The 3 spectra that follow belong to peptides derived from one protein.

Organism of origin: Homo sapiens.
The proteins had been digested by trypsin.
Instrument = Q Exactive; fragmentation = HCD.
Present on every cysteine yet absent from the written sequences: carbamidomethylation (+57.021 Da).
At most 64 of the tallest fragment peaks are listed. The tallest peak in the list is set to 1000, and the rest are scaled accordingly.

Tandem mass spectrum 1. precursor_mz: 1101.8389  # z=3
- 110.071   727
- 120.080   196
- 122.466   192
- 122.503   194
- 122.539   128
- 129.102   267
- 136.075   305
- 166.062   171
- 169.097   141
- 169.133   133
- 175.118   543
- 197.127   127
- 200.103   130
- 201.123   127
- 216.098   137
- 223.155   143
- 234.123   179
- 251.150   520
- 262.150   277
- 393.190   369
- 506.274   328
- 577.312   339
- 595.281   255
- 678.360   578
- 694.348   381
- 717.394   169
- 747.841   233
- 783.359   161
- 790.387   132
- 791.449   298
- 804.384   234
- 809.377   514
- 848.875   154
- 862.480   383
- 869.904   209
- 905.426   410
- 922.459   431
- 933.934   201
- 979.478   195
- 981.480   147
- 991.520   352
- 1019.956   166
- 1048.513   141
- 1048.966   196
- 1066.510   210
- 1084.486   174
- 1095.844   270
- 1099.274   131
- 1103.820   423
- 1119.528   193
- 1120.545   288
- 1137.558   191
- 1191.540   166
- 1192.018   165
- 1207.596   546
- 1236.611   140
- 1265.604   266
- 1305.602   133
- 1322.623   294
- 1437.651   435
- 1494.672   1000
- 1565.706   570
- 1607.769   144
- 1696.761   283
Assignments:
- y1 +R, 175.118
- y2 +S, 262.150
- y3 +M, 393.190
- y4 +L, 506.274
- y5 +A, 577.312
- y6 +T, 678.360
- y7 +L, 791.449
- y8 +A, 862.480
- y9 +E, 991.520
- y11 +SE, 1207.596
- y15, 1565.706
- y15^2, 783.359
- y16 +M, 1696.761
- y16^2, 848.875
- y20^2, 1019.956
- y24^2, 1191.540
- y26^2 +DL, 1305.602
- b2 +LH, 251.150
- b5 +SQE, 595.281
- b6 +V, 694.348
- b7 +D, 809.377
- b8 +L, 922.459
- b9 +G, 979.478
- b10 +S, 1066.510
- b11 +A, 1137.558
- b12 +Q, 1265.604
- b13 +G, 1322.623
- b14 +D, 1437.651
- b15 +G, 1494.672
- b15^2, 747.841
- b16 +L, 1607.769
- b16^2, 804.384
- b17^2 +M, 869.904
- b18^2 +A, 905.426
- b19^2 +G, 933.934
- b21^2 +N[Deamidated]D, 1048.966
- b10-H2O, 1048.513
- b11-H2O, 1119.528
- a2, 223.155
- precursor-H2O^3, 1095.844
- internal AQ, 200.103
- internal SQ, 216.098
- Imm-H, 110.071
Candidate peptides:
#1 LHSQEVDLGSAQGDGLMAGN[Deamidated]DSEEALTALMSR: very likely

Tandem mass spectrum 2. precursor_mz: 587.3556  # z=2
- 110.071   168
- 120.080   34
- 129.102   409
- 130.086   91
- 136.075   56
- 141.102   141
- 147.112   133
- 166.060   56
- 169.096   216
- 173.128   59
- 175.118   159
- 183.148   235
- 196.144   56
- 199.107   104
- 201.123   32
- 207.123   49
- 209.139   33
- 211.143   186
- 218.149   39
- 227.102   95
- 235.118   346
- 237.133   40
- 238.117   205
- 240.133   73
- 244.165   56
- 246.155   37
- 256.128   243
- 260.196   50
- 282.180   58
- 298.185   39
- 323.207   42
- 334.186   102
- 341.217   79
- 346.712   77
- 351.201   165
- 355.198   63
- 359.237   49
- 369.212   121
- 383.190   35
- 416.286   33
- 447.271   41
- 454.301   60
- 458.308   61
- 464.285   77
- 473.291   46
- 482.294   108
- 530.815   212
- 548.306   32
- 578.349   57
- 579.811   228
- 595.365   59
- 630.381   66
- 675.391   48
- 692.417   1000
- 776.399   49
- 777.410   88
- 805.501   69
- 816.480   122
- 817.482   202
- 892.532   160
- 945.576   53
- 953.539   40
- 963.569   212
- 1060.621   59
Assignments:
- y1 +R, 175.118
- y2 +A, 246.155
- y3 +I, 359.237
- y4 +V, 458.308
- y5 +H, 595.365
- y5^2, 298.185
- y6 +P, 692.417
- y6^2, 346.712
- y7 +I, 805.501
- y8 +S, 892.532
- y9 +A, 963.569
- y10 +P, 1060.621
- y10^2, 530.815
- b2 +LP, 211.143
- b3 +A, 282.180
- b4 +S, 369.212
- b5 +I, 482.294
- y6-NH3, 675.391
- b4-H2O, 351.201
- b5-H2O, 464.285
- a2, 183.148
- a4, 341.217
- a5, 454.301
- precursor-H2O^2, 578.349
- internal PA-CO, 141.102
- internal PA, 169.096
- internal SI-CO, 173.128
- internal SI, 201.123
- internal PH-CO, 207.123
- internal HV-CO, 209.139
- internal PH, 235.118
- internal HV, 237.133
- internal PAS-H2O, 238.117
- internal PAS, 256.128
- internal PHV, 334.186
- internal IPHV, 447.271
- Imm-H, 110.071
Candidate peptides:
#1 LPASIPHVIAR: near certain

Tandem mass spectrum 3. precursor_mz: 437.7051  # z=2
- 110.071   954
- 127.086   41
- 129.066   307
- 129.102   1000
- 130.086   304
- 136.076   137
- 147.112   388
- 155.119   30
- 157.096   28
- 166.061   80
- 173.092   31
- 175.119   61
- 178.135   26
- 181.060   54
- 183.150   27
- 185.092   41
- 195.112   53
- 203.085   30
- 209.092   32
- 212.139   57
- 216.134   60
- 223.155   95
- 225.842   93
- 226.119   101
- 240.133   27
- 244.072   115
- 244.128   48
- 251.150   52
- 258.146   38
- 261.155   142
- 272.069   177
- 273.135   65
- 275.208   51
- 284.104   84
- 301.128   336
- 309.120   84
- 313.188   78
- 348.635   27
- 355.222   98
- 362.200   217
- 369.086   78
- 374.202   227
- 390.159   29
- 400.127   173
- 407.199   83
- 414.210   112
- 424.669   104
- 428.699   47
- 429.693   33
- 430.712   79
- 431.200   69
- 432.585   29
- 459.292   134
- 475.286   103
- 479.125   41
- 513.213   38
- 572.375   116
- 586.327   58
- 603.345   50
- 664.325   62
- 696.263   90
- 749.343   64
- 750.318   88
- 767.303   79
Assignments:
- y1 +K, 147.112
- y2 +N, 261.155
- y3 +T, 362.200
- y4 +L, 475.286
- y5 +Q, 603.345
- b2 +[Glu->pyro-Glu]-EC, 272.069
- b3 +Q, 400.127
- b4 +L, 513.213
- y1-H2O, 129.102
- y1-NH3, 130.086
- y2-NH3, 244.128
- a2, 244.072
- precursor-H2O^2, 428.699
Candidate peptides:
#1 [Glu->pyro-Glu]-ECQLTNK: very likely

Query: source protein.
Actin-related protein 8 (ACTR8, Q9H981).

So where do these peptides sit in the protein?
LPASIPHVIAR (67-77), ECQLTNK (331-337), LHSQEVDLGSAQGDGLMAGNDSEEALTALMSR (466-497).

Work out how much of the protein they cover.
Of 624 residues, they cover 50 (8%).